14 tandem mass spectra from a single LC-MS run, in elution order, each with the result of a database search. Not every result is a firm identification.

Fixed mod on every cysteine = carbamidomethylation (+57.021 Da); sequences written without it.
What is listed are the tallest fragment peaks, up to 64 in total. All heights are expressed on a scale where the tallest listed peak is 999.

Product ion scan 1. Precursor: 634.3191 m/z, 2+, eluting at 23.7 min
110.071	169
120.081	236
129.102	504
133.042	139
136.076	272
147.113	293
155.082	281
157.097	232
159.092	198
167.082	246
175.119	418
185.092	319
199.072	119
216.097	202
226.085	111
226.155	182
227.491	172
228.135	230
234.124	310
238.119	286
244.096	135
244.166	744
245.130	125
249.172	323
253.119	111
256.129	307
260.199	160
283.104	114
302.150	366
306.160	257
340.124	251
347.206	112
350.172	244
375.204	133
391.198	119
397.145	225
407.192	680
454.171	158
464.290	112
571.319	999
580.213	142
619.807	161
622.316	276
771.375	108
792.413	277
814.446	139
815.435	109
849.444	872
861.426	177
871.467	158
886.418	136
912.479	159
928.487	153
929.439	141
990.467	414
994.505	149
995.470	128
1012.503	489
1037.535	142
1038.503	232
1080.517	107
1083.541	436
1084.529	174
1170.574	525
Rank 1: PSAYGGLSVSSSR (very strong, 99%)
Backbone bonds with an ion: 7 of 12 | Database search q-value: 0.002 | Neutral mass: 1266.624 Da | Termini: one end was not made by the enzyme | Order not fixed by the main ion series: G6-L7, S8-S12
Assigned peaks:
110.071	169	?
120.081	236	?
129.102	504	?
133.042	139	?
136.076	272	immonium Y
147.113	293	?
155.082	281	?
157.097	232	a2
159.092	198	?
167.082	246	b2-H2O
175.119	418	y1
185.092	319	b2
199.072	119	?
216.097	202	?
226.085	111	?
226.155	182	?
227.491	172	?
228.135	230	a3
234.124	310	?
238.119	286	b3-H2O
244.096	135	?
244.166	744	?
245.130	125	?
249.172	323	?
253.119	111	?
256.129	307	b3
260.199	160	?
283.104	114	?
302.150	366	?
306.160	257	?
340.124	251	?
347.206	112	?
350.172	244	?
375.204	133	?
391.198	119	int(YGGL)
397.145	225	?
407.192	680	?
454.171	158	?
464.290	112	?
571.319	999	?
580.213	142	?
619.807	161	?
622.316	276	y6
771.375	108	?
792.413	277	y8
814.446	139	?
815.435	109	?
849.444	872	y9
861.426	177	?
871.467	158	?
886.418	136	?
912.479	159	?
928.487	153	?
929.439	141	?
990.467	414	?
994.505	149	?
995.470	128	y10-NH3
1012.503	489	y10
1037.535	142	?
1038.503	232	?
1080.517	107	?
1083.541	436	y11
1084.529	174	?
1170.574	525	y12

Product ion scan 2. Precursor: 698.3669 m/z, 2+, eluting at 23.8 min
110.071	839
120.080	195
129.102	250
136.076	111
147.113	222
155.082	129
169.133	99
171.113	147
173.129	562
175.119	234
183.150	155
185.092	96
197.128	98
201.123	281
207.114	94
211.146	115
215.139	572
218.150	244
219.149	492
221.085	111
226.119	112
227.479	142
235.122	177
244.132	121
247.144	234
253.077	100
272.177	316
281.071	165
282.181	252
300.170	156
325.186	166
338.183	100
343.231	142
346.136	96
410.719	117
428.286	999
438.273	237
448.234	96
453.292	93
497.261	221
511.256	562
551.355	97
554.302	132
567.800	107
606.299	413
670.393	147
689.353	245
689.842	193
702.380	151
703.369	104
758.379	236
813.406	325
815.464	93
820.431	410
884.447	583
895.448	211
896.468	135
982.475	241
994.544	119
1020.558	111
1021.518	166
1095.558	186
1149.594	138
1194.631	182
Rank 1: VFESLPHENKPV (moderate, 65%)
Neutral mass: 1394.719 Da
Assigned peaks:
110.071	839	immonium H
120.080	195	immonium F
129.102	250	?
136.076	111	?
147.113	222	?
155.082	129	?
169.133	99	?
171.113	147	?
173.129	562	?
175.119	234	?
183.150	155	?
185.092	96	?
197.128	98	y2-H2O
201.123	281	?
207.114	94	?
211.146	115	?
215.139	572	y2
218.150	244	?
219.149	492	a2
221.085	111	?
226.119	112	?
227.479	142	?
235.122	177	?
244.132	121	?
247.144	234	b2
253.077	100	?
272.177	316	?
281.071	165	?
282.181	252	?
300.170	156	?
325.186	166	?
338.183	100	?
343.231	142	y3
346.136	96	?
410.719	117	y7²⁺
428.286	999	?
438.273	237	?
448.234	96	?
453.292	93	?
497.261	221	?
511.256	562	?
551.355	97	?
554.302	132	?
567.800	107	?
606.299	413	int(PHENK)
670.393	147	?
689.353	245	?
689.842	193	?
702.380	151	?
703.369	104	?
758.379	236	?
813.406	325	?
815.464	93	?
820.431	410	y7
884.447	583	?
895.448	211	?
896.468	135	?
982.475	241	?
994.544	119	?
1020.558	111	?
1021.518	166	?
1095.558	186	?
1149.594	138	y10
1194.631	182	?

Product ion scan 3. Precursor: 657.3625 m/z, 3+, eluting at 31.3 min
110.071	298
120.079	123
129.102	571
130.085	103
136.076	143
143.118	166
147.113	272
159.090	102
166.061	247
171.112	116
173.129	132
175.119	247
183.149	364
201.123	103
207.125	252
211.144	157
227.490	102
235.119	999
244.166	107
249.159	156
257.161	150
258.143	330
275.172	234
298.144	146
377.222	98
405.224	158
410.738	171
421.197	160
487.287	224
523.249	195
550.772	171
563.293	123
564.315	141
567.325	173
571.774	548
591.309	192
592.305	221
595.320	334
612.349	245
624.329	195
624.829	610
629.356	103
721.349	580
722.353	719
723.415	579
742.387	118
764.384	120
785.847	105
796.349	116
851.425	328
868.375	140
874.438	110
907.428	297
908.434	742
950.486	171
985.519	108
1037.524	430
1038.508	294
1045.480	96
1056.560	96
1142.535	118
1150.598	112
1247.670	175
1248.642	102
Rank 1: (+26)-RDPSLKPLSVSYNPATAK (moderate, 75%)
Neutral mass: 1969.066 Da
Assigned peaks:
110.071	298	?
120.079	123	?
129.102	571	y1-H2O
130.085	103	y1-NH3
136.076	143	immonium Y
143.118	166	?
147.113	272	y1
159.090	102	?
166.061	247	?
171.112	116	?
173.129	132	?
175.119	247	?
183.149	364	?
201.123	103	y2-NH3
207.125	252	?
211.144	157	?
227.490	102	?
235.119	999	?
244.166	107	?
249.159	156	?
257.161	150	?
258.143	330	?
275.172	234	?
298.144	146	?
377.222	98	?
405.224	158	?
410.738	171	b7²⁺
421.197	160	?
487.287	224	y5
523.249	195	?
550.772	171	?
563.293	123	?
564.315	141	?
567.325	173	a5
571.774	548	?
591.309	192	?
592.305	221	?
595.320	334	b5
612.349	245	?
624.329	195	y12²⁺
624.829	610	?
629.356	103	?
721.349	580	?
722.353	719	?
723.415	579	b6
742.387	118	b13²⁺
764.384	120	y7
785.847	105	?
796.349	116	?
851.425	328	y8
868.375	140	?
874.438	110	?
907.428	297	?
908.434	742	?
950.486	171	y9
985.519	108	?
1037.524	430	y10
1038.508	294	?
1045.480	96	?
1056.560	96	?
1142.535	118	?
1150.598	112	y11
1247.670	175	y12
1248.642	102	?

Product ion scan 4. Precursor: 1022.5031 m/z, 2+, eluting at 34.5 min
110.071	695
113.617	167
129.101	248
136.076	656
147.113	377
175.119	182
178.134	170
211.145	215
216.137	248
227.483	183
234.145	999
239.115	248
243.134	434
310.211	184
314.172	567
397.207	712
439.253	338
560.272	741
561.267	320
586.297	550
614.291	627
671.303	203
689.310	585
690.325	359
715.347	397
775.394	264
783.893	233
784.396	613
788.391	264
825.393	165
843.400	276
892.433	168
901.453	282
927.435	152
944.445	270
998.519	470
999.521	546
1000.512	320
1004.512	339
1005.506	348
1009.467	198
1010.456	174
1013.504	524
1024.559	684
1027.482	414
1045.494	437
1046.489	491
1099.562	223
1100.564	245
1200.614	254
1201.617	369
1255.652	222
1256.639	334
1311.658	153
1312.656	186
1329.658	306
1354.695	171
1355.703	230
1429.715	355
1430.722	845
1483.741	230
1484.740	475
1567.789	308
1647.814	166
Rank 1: LEAYHTQTTPLVEYYSK at M+1 (strong, 90%)
Backbone bonds with an ion: 15 of 16 | Neutral mass: 2042.992 Da (M+1 peak) | Order not fixed by the main ion series: L1-E2
Assigned peaks:
110.071	695	immonium H
113.617	167	?
129.101	248	y1-H2O
136.076	656	immonium Y
147.113	377	y1
175.119	182	?
178.134	170	?
211.145	215	int(PL)
216.137	248	y2-H2O
227.483	183	?
234.145	999	y2
239.115	248	int(HT)
243.134	434	b2
310.211	184	int(PLV)
314.172	567	b3
397.207	712	y3
439.253	338	int(PLVE)
560.272	741	y4
561.267	320	?
586.297	550	a5
614.291	627	b5
671.303	203	y5-H2O
689.310	585	y5
690.325	359	?
715.347	397	b6
775.394	264	?
783.893	233	y13²⁺
784.396	613	y13²⁺+i
788.391	264	y6
825.393	165	b7-H2O
843.400	276	b7
892.433	168	y15-NH3²⁺
901.453	282	y7
927.435	152	?
944.445	270	b8
998.519	470	y8
999.521	546	y8+i
1000.512	320	?
1004.512	339	?
1005.506	348	?
1009.467	198	?
1010.456	174	?
1013.504	524	prec-NH3²⁺
1024.559	684	?
1027.482	414	b9-H2O
1045.494	437	b9
1046.489	491	b9+i
1099.562	223	y9
1100.564	245	y9+i
1200.614	254	y10
1201.617	369	y10+i
1255.652	222	?
1256.639	334	?
1311.658	153	y11-NH3
1312.656	186	y11-NH3+i
1329.658	306	?
1354.695	171	b12
1355.703	230	b12+i
1429.715	355	y12
1430.722	845	y12+i
1483.741	230	b13
1484.740	475	b13+i
1567.789	308	?
1647.814	166	?

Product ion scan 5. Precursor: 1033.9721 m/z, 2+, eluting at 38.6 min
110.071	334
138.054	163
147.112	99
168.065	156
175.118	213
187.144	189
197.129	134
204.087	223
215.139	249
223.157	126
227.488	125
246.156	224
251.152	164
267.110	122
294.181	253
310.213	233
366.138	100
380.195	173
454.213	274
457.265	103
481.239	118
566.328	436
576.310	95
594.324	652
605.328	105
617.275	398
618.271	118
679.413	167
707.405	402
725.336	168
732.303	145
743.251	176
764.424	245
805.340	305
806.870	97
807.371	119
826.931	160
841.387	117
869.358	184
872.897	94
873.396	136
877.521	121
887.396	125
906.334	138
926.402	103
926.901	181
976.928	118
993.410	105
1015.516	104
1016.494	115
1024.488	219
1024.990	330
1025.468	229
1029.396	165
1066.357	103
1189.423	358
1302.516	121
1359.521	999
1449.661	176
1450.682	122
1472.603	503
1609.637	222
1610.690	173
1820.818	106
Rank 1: ITLEHLGICCHDYCFK at M+1 (very strong, 99%)
Backbone bonds with an ion: 14 of 15 | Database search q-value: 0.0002 | Neutral mass: 2065.930 Da (M+1 peak) | Order not fixed by the main ion series: L3-E4
Assigned peaks:
110.071	334	immonium H
138.054	163	?
147.112	99	y1
168.065	156	?
175.118	213	?
187.144	189	a2
197.129	134	b2-H2O
204.087	223	?
215.139	249	b2
223.157	126	int(HL-CO)
227.488	125	?
246.156	224	?
251.152	164	int(HL)
267.110	122	int(EH)
294.181	253	y2
310.213	233	b3-H2O
366.138	100	?
380.195	173	int(LEH)
454.213	274	y3
457.265	103	b4
481.239	118	int(TLEH)
566.328	436	a5
576.310	95	b5-H2O
594.324	652	b5
605.328	105	?
617.275	398	y4
618.271	118	?
679.413	167	a6
707.405	402	b6
725.336	168	b12²⁺
732.303	145	y5
743.251	176	?
764.424	245	b7
805.340	305	y12²⁺
806.870	97	b13²⁺
807.371	119	b13²⁺+i
826.931	160	?
841.387	117	?
869.358	184	y6
872.897	94	?
873.396	136	?
877.521	121	b8
887.396	125	?
906.334	138	?
926.402	103	y14²⁺
926.901	181	y14²⁺+i
976.928	118	y15²⁺
993.410	105	?
1015.516	104	?
1016.494	115	?
1024.488	219	?
1024.990	330	?
1025.468	229	?
1029.396	165	y7
1066.357	103	?
1189.423	358	y8
1302.516	121	y9
1359.521	999	y10
1449.661	176	b12
1450.682	122	?
1472.603	503	y11
1609.637	222	?
1610.690	173	?
1820.818	106	?

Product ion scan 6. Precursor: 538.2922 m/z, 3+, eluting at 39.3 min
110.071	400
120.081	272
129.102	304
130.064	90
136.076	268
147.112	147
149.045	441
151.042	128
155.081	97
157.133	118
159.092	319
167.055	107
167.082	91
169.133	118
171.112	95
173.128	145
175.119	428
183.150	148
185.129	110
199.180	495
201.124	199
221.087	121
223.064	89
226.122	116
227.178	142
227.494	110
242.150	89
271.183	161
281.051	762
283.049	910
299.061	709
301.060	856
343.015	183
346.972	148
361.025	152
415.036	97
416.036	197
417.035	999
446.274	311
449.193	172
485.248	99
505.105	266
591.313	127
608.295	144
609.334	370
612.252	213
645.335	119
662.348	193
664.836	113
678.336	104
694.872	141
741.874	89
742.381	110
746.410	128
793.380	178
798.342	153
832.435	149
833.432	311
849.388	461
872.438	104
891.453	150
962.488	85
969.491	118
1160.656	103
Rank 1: IAMHPQVNIYSLAR (strong, 90%)
Backbone bonds with an ion: 7 of 13 | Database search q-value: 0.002 | Neutral mass: 1611.855 Da | Termini: one end was not made by the enzyme | Order not fixed by the main ion series: I1-A2, M3-H4, P5-Q6, V7-N8, S11-A13
Assigned peaks:
110.071	400	immonium H
120.081	272	?
129.102	304	?
130.064	90	?
136.076	268	immonium Y
147.112	147	?
149.045	441	?
151.042	128	?
155.081	97	?
157.133	118	a2
159.092	319	?
167.055	107	?
167.082	91	?
169.133	118	?
171.112	95	?
173.128	145	?
175.119	428	y1
183.150	148	?
185.129	110	b2
199.180	495	?
201.124	199	?
221.087	121	?
223.064	89	?
226.122	116	?
227.178	142	?
227.494	110	?
242.150	89	?
271.183	161	?
281.051	762	?
283.049	910	?
299.061	709	?
301.060	856	?
343.015	183	?
346.972	148	?
361.025	152	?
415.036	97	?
416.036	197	?
417.035	999	?
446.274	311	y4
449.193	172	?
485.248	99	?
505.105	266	?
591.313	127	?
608.295	144	?
609.334	370	y5
612.252	213	?
645.335	119	?
662.348	193	?
664.836	113	?
678.336	104	b6
694.872	141	?
741.874	89	y13-NH3²⁺
742.381	110	y13-NH3²⁺+i
746.410	128	?
793.380	178	?
798.342	153	?
832.435	149	?
833.432	311	?
849.388	461	?
872.438	104	?
891.453	150	b8
962.488	85	?
969.491	118	?
1160.656	103	y10

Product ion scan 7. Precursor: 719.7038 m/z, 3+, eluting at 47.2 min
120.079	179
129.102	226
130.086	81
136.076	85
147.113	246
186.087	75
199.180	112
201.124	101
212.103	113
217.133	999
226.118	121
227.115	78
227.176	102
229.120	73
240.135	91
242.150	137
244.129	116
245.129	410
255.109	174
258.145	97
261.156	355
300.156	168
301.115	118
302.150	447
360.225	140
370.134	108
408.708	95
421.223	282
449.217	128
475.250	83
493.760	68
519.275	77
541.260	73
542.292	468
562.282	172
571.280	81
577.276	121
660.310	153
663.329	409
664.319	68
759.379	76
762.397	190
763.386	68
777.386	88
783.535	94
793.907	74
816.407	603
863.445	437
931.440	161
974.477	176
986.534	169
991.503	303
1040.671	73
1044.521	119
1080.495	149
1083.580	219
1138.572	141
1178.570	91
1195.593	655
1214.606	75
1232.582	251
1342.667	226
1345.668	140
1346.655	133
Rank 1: NR(cit)DLAIQLGMLDPAEKDEK (strong, 85%); else N(deam)RDLAIQLGMLDPAEKDEK (very weak, 5%)
The doubt is over which residue is modified.
Backbone bonds with an ion: 8 of 18 | Neutral mass: 2156.090 Da | Order not fixed by the main ion series: N1-A5, I6-Q7, G9-M10, P13-E15, K16-E18
Assigned peaks (top candidate):
120.079	179	?
129.102	226	y1-H2O
130.086	81	y1-NH3
136.076	85	?
147.113	246	y1
186.087	75	?
199.180	112	?
201.124	101	?
212.103	113	?
217.133	999	?
226.118	121	?
227.115	78	?
227.176	102	?
229.120	73	?
240.135	91	?
242.150	137	?
244.129	116	?
245.129	410	?
255.109	174	b2-NH3
258.145	97	y2-H2O
261.156	355	?
300.156	168	?
301.115	118	?
302.150	447	?
360.225	140	?
370.134	108	b3-NH3
408.708	95	y7²⁺
421.223	282	?
449.217	128	?
475.250	83	?
493.760	68	?
519.275	77	y4
541.260	73	?
542.292	468	?
562.282	172	?
571.280	81	b5
577.276	121	?
660.310	153	?
663.329	409	?
664.319	68	?
759.379	76	?
762.397	190	?
763.386	68	?
777.386	88	?
783.535	94	?
793.907	74	y14²⁺
816.407	603	y7
863.445	437	?
931.440	161	y8
974.477	176	?
986.534	169	?
991.503	303	?
1040.671	73	?
1044.521	119	y9
1080.495	149	?
1083.580	219	?
1138.572	141	?
1178.570	91	?
1195.593	655	?
1214.606	75	?
1232.582	251	y11
1342.667	226	?
1345.668	140	y12
1346.655	133	?

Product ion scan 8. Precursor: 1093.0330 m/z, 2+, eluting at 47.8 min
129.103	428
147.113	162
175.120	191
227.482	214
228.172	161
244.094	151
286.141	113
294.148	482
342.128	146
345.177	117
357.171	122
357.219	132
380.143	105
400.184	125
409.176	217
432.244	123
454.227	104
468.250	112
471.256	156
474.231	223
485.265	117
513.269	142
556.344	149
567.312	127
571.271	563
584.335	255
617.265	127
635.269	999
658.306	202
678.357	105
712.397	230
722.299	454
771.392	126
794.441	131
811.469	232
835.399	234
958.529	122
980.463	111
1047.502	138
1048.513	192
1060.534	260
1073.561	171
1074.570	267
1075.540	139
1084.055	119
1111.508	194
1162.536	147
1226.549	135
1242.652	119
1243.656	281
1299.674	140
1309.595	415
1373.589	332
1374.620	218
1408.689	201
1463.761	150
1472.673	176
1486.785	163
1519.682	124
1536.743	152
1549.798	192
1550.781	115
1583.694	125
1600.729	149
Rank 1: VKENIQVFDFELSPEDM(ox)K at M+1 (very strong, 99%)
Backbone bonds with an ion: 14 of 17 | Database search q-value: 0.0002 | Neutral mass: 2184.051 Da (M+1 peak) | Order not fixed by the main ion series: V1-K2, F10-E11, P14-E15
Assigned peaks:
129.103	428	y1-H2O
147.113	162	y1
175.120	191	?
227.482	214	?
228.172	161	b2
244.094	151	int(EN)
286.141	113	?
294.148	482	y2
342.128	146	int(PED)
345.177	117	y3-CH4SO
357.171	122	?
357.219	132	b3
380.143	105	?
400.184	125	?
409.176	217	y3
432.244	123	?
454.227	104	b4-NH3
468.250	112	?
471.256	156	b4
474.231	223	?
485.265	117	?
513.269	142	?
556.344	149	a5
567.312	127	b5-NH3
571.271	563	y5-CH4SO
584.335	255	b5
617.265	127	y5-H2O
635.269	999	y5
658.306	202	y6-CH4SO
678.357	105	?
712.397	230	b6
722.299	454	y6
771.392	126	y7-CH4SO
794.441	131	b7-NH3
811.469	232	b7
835.399	234	y7
958.529	122	b8
980.463	111	?
1047.502	138	y9-CH4SO
1048.513	192	y9-CH4SO+i
1060.534	260	prec-CH4SO²⁺
1073.561	171	b9
1074.570	267	b9+i
1075.540	139	?
1084.055	119	?
1111.508	194	y9
1162.536	147	?
1226.549	135	y10
1242.652	119	?
1243.656	281	?
1299.674	140	?
1309.595	415	y11-CH4SO
1373.589	332	y11
1374.620	218	?
1408.689	201	?
1463.761	150	?
1472.673	176	y12
1486.785	163	?
1519.682	124	?
1536.743	152	?
1549.798	192	b13
1550.781	115	?
1583.694	125	y13-NH3
1600.729	149	y13

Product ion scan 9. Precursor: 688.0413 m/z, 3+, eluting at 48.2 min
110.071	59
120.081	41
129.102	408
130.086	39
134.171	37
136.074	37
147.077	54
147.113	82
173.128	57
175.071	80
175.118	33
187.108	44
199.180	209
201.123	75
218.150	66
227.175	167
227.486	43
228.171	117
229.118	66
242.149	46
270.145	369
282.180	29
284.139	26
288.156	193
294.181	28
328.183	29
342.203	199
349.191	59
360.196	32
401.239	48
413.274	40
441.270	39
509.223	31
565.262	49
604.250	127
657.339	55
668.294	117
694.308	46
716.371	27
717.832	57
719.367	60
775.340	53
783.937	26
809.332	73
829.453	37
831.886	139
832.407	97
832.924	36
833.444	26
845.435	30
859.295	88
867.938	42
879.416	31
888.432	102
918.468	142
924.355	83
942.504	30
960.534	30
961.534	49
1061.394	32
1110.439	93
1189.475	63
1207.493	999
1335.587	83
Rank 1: none found
Neutral mass: 2061.102 Da

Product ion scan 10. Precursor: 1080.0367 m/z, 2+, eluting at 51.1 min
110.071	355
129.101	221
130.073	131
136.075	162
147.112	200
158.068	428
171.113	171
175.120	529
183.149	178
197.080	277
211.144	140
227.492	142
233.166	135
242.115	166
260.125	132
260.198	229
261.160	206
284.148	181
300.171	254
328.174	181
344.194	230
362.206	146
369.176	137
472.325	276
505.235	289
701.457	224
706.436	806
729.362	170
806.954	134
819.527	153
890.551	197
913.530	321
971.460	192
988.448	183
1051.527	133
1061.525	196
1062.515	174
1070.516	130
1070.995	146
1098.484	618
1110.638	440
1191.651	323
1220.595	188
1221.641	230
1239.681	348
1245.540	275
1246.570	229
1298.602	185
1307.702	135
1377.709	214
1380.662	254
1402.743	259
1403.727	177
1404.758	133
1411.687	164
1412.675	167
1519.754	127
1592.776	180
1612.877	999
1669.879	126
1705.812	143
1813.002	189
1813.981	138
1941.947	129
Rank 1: LWYCDLHQEPN(deam)GITGILK at M+1 (weak, 50%)
Neutral mass: 2158.059 Da (M+1 peak)
Assigned peaks:
110.071	355	immonium H
129.101	221	y1-H2O
130.073	131	?
136.075	162	immonium Y
147.112	200	y1
158.068	428	?
171.113	171	?
175.120	529	?
183.149	178	?
197.080	277	?
211.144	140	?
227.492	142	?
233.166	135	?
242.115	166	?
260.125	132	?
260.198	229	y2
261.160	206	?
284.148	181	?
300.171	254	b2
328.174	181	?
344.194	230	?
362.206	146	?
369.176	137	?
472.325	276	?
505.235	289	?
701.457	224	y7
706.436	806	?
729.362	170	?
806.954	134	?
819.527	153	?
890.551	197	?
913.530	321	y9
971.460	192	?
988.448	183	?
1051.527	133	?
1061.525	196	?
1062.515	174	?
1070.516	130	?
1070.995	146	?
1098.484	618	b8-H2O
1110.638	440	?
1191.651	323	?
1220.595	188	?
1221.641	230	?
1239.681	348	?
1245.540	275	b9
1246.570	229	?
1298.602	185	?
1307.702	135	y12
1377.709	214	?
1380.662	254	?
1402.743	259	?
1403.727	177	?
1404.758	133	?
1411.687	164	?
1412.675	167	?
1519.754	127	?
1592.776	180	?
1612.877	999	?
1669.879	126	?
1705.812	143	?
1813.002	189	?
1813.981	138	?
1941.947	129	?

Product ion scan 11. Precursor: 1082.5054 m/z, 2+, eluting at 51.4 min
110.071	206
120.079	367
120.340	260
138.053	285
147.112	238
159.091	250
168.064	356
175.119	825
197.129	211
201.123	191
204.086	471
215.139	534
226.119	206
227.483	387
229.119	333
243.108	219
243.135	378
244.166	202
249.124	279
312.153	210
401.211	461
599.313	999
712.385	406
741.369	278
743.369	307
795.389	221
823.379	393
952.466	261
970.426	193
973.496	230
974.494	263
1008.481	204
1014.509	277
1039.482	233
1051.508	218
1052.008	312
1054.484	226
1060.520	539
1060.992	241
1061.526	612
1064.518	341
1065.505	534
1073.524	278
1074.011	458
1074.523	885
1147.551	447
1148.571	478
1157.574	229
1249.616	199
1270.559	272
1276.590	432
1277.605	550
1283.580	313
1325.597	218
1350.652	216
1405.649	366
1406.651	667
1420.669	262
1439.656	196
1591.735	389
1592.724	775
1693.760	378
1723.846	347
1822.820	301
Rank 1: none found
Neutral mass: 2162.996 Da

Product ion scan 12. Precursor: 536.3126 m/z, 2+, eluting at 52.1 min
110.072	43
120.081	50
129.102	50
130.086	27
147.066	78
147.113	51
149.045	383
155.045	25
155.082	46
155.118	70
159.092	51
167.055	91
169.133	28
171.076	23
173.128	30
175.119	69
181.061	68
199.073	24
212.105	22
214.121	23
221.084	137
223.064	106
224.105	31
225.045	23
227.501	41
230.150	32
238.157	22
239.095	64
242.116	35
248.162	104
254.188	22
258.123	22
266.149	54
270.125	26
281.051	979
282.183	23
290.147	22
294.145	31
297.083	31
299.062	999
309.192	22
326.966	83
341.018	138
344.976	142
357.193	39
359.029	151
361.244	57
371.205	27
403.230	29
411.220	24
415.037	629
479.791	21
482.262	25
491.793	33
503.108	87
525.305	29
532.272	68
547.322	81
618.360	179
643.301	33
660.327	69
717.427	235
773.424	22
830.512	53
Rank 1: AT(-h2o)SIVAWLTK (moderate, 65%); else ATS(-h2o)IVAWLTK (very weak, 25%)
The doubt is over which residue is modified.
Neutral mass: 1070.611 Da
Assigned peaks (top candidate):
110.072	43	?
120.081	50	?
129.102	50	y1-H2O
130.086	27	y1-NH3
147.066	78	?
147.113	51	y1
149.045	383	?
155.045	25	?
155.082	46	b2
155.118	70	?
159.092	51	immonium W
167.055	91	?
169.133	28	?
171.076	23	?
173.128	30	?
175.119	69	?
181.061	68	?
199.073	24	?
212.105	22	?
214.121	23	a3
221.084	137	?
223.064	106	?
224.105	31	b3-H2O
225.045	23	?
227.501	41	?
230.150	32	y2-H2O
238.157	22	?
239.095	64	?
242.116	35	b3
248.162	104	y2
254.188	22	?
258.123	22	?
266.149	54	?
270.125	26	?
281.051	979	?
282.183	23	?
290.147	22	?
294.145	31	?
297.083	31	?
299.062	999	?
309.192	22	?
326.966	83	?
341.018	138	?
344.976	142	?
357.193	39	?
359.029	151	?
361.244	57	y3
371.205	27	?
403.230	29	?
411.220	24	?
415.037	629	?
479.791	21	?
482.262	25	?
491.793	33	y9-H2O²⁺
503.108	87	?
525.305	29	b6
532.272	68	?
547.322	81	y4
618.360	179	y5
643.301	33	?
660.327	69	?
717.427	235	y6
773.424	22	?
830.512	53	y7

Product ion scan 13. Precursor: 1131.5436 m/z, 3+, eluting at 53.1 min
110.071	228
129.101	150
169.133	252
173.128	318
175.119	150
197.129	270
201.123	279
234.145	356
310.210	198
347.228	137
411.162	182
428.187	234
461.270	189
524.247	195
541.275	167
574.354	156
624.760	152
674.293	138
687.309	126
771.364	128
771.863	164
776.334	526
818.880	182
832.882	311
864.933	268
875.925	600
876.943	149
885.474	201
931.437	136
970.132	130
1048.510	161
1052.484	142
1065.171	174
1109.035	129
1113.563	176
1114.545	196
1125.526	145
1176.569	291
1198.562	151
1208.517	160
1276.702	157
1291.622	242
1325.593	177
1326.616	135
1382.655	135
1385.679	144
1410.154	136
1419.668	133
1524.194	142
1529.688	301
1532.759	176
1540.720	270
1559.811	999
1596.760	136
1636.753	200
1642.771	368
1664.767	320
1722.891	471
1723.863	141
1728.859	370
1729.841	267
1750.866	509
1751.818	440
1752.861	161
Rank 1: TVIGDHGDEQSSVFGIPVLQDGASEEEINLSK with a sodium ion in place of a proton (+21.982 Da); the site is not settled (weak, 40%)
Neutral mass: 3391.609 Da
Assigned peaks:
110.071	228	immonium H
129.101	150	y1-H2O
169.133	252	?
173.128	318	a2
175.119	150	?
197.129	270	?
201.123	279	b2
234.145	356	y2
310.210	198	int(IPV)
347.228	137	y3
411.162	182	?
428.187	234	?
461.270	189	y4
524.247	195	?
541.275	167	?
574.354	156	y5
624.760	152	b12²⁺
674.293	138	b13²⁺
687.309	126	?
771.364	128	?
771.863	164	?
776.334	526	b15²⁺
818.880	182	?
832.882	311	b16²⁺
864.933	268	y16²⁺
875.925	600	?
876.943	149	?
885.474	201	?
931.437	136	?
970.132	130	?
1048.510	161	y9
1052.484	142	?
1065.171	174	?
1109.035	129	b21²⁺
1113.563	176	?
1114.545	196	?
1125.526	145	prec-H2O³⁺
1176.569	291	y11
1198.562	151	?
1208.517	160	?
1276.702	157	?
1291.622	242	y12
1325.593	177	?
1326.616	135	?
1382.655	135	?
1385.679	144	y26²⁺
1410.154	136	b27²⁺
1419.668	133	y13
1524.194	142	?
1529.688	301	?
1532.759	176	y14
1540.720	270	?
1559.811	999	?
1596.760	136	y30²⁺
1636.753	200	a16
1642.771	368	?
1664.767	320	b16
1722.891	471	?
1723.863	141	?
1728.859	370	y16
1729.841	267	?
1750.866	509	?
1751.818	440	?
1752.861	161	?

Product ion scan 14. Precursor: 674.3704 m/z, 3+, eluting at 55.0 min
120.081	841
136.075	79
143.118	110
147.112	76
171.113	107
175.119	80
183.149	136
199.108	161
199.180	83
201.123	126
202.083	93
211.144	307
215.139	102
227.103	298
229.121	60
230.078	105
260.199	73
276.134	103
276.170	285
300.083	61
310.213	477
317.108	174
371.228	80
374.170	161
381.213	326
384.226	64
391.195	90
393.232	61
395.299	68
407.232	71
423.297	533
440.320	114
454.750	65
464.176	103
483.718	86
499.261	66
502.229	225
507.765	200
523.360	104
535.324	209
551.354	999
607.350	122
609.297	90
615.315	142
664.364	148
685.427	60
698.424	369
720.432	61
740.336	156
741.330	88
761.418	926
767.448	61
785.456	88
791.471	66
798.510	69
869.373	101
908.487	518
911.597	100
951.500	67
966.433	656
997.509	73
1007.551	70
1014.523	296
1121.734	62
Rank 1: ITIVGVGAVGMACAISILM(ox)K at M+1 (strong, 90%)
Backbone bonds with an ion: 7 of 19 | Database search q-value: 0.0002 | Neutral mass: 2020.089 Da (M+1 peak) | Order not fixed by the main ion series: I1-T2, I3-A12, S16-I17, L18-M19
Assigned peaks:
120.081	841	?
136.075	79	?
143.118	110	?
147.112	76	y1
171.113	107	?
175.119	80	?
183.149	136	?
199.108	161	?
199.180	83	?
201.123	126	?
202.083	93	?
211.144	307	?
215.139	102	b2
227.103	298	?
229.121	60	?
230.078	105	?
260.199	73	?
276.134	103	?
276.170	285	?
300.083	61	?
310.213	477	b3-H2O
317.108	174	?
371.228	80	?
374.170	161	?
381.213	326	?
384.226	64	?
391.195	90	?
393.232	61	?
395.299	68	?
407.232	71	y3
423.297	533	?
440.320	114	?
454.750	65	?
464.176	103	?
483.718	86	?
499.261	66	?
502.229	225	?
507.765	200	?
523.360	104	?
535.324	209	?
551.354	999	?
607.350	122	y5
609.297	90	?
615.315	142	?
664.364	148	?
685.427	60	?
698.424	369	?
720.432	61	y6
740.336	156	?
741.330	88	?
761.418	926	?
767.448	61	?
785.456	88	?
791.471	66	y7
798.510	69	?
869.373	101	?
908.487	518	?
911.597	100	?
951.500	67	y8
966.433	656	?
997.509	73	?
1007.551	70	?
1014.523	296	?
1121.734	62	?

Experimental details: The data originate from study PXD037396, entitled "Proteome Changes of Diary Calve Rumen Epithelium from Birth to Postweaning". Species of origin: Bos taurus. Experimental condition: strain: Holstein; material: rumen epithelium. The peptides result from digestion with trypsin. Measured on Q Exactive HF (HCD).